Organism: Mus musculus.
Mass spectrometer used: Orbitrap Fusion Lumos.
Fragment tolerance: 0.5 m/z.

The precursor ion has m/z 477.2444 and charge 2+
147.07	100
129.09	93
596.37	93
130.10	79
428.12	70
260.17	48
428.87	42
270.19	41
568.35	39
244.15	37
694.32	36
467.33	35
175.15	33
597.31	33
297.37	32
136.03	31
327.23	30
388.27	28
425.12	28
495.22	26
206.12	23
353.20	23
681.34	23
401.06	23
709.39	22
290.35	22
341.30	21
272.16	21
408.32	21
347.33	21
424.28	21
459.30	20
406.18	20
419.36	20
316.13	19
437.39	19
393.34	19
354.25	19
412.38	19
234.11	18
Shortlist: no peptide assigned
Observed mass: 952.474 Da